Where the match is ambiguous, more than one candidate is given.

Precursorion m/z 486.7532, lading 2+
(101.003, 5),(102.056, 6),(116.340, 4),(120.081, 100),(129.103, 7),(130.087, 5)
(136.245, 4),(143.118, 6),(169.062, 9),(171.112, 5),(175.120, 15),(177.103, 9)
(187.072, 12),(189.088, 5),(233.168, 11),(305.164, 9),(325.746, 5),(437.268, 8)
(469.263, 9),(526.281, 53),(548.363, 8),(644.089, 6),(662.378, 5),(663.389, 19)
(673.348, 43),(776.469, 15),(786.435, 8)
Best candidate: EGLFGFFR - 0.99
Calculated monoisotopic mass: 971.4865 Da | Matched intensity: 70% | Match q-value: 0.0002 | Organism: Saccharomyces cerevisiae | Observed mass: 971.492 Da | Order taken from the database: E1-G2
Assigned peaks: 175.12 y1, 469.26 y3, 526.28 y4, 673.35 y5, 786.44 y6, 187.07 b2, 305.16 y2-NH3, 169.06 b2-H2O, 102.06 a1, 143.12 internal GL-CO, 171.11 internal GL, 120.08 imm. F

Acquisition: The sample was sourced from Saccharomyces cerevisiae. Percoll-gradient purified mitochondria from YPGlyA-grown cells, guanidine lysis, acetone precipitation, tryptic digestion; Evosep One with Orbitrap Exploris 480, DDA positive mode; searches include phosphoadenosine (HKSTY) and phosphorylation variable modifications. The sample: material: mitochondria; genotype: fmp40 deletion; method: Orbitrap Exploris 480, DDA positive mode. Protein cleavage by trypsin. Acquired with HCD fragmentation.